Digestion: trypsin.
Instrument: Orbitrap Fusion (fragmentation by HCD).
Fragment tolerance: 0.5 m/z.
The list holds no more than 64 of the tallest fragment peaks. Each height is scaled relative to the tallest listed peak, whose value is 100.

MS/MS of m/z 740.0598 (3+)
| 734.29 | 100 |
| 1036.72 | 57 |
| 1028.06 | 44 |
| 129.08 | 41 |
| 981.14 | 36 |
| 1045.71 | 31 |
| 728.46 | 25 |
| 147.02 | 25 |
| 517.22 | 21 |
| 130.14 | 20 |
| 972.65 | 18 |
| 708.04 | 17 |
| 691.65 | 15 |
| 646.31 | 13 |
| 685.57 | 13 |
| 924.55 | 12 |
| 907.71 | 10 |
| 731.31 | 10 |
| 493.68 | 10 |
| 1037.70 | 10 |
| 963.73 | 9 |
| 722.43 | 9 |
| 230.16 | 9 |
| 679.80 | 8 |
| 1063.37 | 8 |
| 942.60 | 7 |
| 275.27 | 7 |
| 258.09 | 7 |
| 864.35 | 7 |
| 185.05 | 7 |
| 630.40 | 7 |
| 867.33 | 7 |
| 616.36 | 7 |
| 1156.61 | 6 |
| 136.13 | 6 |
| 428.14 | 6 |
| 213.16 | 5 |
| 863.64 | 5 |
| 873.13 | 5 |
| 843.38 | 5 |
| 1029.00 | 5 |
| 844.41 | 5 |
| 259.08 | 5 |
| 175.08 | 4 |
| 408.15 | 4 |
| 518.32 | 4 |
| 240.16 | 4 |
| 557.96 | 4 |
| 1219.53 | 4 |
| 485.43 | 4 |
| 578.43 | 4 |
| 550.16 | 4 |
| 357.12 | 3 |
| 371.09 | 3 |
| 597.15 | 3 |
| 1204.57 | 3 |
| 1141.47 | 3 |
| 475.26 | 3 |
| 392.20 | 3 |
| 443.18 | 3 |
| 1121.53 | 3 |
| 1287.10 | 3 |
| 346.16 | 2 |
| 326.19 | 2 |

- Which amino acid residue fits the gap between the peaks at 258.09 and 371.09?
  Peak-to-peak difference 113.00; matches leucine or isoleucine (L/I), residue mass 113.08.

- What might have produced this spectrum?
  QELNYLWREERPEVTKK, probability 0.99

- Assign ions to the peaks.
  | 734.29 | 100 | [prec-H2O+++]
| 1036.72 | 57 | [b16++]
| 1028.06 | 44 | [unknown]
| 129.08 | 41 | [y1-H2O+]
| 981.14 | 36 | [y15++]
| 1045.71 | 31 | [y16++]
| 728.46 | 25 | [unknown]
| 147.02 | 25 | [y1+]
| 517.22 | 21 | [unknown]
| 130.14 | 20 | [unknown]
| 972.65 | 18 | [b15++]
| 708.04 | 17 | [unknown]
| 691.65 | 15 | [b16+++ or y16-H2O+++]
| 646.31 | 13 | [unknown]
| 685.57 | 13 | [b16-H2O+++]
| 924.55 | 12 | [y14++]
| 907.71 | 10 | [unknown]
| 731.31 | 10 | [unknown]
| 493.68 | 10 | [y8++]
| 1037.70 | 10 | [unknown]
| 963.73 | 9 | [b15-H2O++]
| 722.43 | 9 | [unknown]
| 230.16 | 9 | [a2+]
| 679.80 | 8 | [unknown]
| 1063.37 | 8 | [unknown]
| 942.60 | 7 | [unknown]
| 275.27 | 7 | [y2+]
| 258.09 | 7 | [b2+]
| 864.35 | 7 | [unknown]
| 185.05 | 7 | [unknown]
| 630.40 | 7 | [unknown]
| 867.33 | 7 | [unknown]
| 616.36 | 7 | [unknown]
| 1156.61 | 6 | [unknown]
| 136.13 | 6 | [imm(Y)]
| 428.14 | 6 | [unknown]
| 213.16 | 5 | [unknown]
| 863.64 | 5 | [unknown]
| 873.13 | 5 | [unknown]
| 843.38 | 5 | [unknown]
| 1029.00 | 5 | [unknown]
| 844.41 | 5 | [unknown]
| 259.08 | 5 | [unknown]
| 175.08 | 4 | [unknown]
| 408.15 | 4 | [unknown]
| 518.32 | 4 | [unknown]
| 240.16 | 4 | [b2-H2O+]
| 557.96 | 4 | [unknown]
| 1219.53 | 4 | [unknown]
| 485.43 | 4 | [unknown]
| 578.43 | 4 | [unknown]
| 550.16 | 4 | [unknown]
| 357.12 | 3 | [unknown]
| 371.09 | 3 | [b3+]
| 597.15 | 3 | [unknown]
| 1204.57 | 3 | [unknown]
| 1141.47 | 3 | [unknown]
| 475.26 | 3 | [y4+]
| 392.20 | 3 | [unknown]
| 443.18 | 3 | [unknown]
| 1121.53 | 3 | [unknown]
| 1287.10 | 3 | [unknown]
| 346.16 | 2 | [unknown]
| 326.19 | 2 | [unknown]

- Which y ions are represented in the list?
  y1, y2, y4, y8, y14, y15 and y16.

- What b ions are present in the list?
  b2, b3, b15 and b16.